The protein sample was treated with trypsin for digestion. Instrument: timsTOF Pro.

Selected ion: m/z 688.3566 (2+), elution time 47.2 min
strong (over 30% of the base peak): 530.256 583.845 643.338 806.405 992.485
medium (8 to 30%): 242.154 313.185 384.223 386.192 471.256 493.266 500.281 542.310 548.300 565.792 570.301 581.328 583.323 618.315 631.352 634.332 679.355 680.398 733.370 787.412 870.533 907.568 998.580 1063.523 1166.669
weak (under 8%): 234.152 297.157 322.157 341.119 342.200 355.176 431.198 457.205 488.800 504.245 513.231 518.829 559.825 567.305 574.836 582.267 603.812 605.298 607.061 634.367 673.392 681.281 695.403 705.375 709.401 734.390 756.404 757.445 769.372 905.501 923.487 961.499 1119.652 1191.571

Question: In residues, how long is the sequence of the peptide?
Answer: 12 residues in total.

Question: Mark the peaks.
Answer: 530.256 [y4], 643.338 [y5], 806.405 [y6], 992.485 [y7], 1063.523 [y8], 1191.571 [y10], 242.154 [b3], 313.185 [b4], 384.223 [b5], 570.301 [b6], 733.370 [b7], 513.231 [y4-NH3], 542.310 [a6], 705.375 [a7], 679.355 [precursor-H2O^2+]

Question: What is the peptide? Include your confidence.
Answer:
- ALGAAWYLPEER	99%

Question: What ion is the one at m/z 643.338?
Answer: Peak m/z 643.338 -> y5: the last 5 residues (LPEER), charge 1+.

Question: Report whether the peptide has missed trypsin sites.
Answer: No missed sites.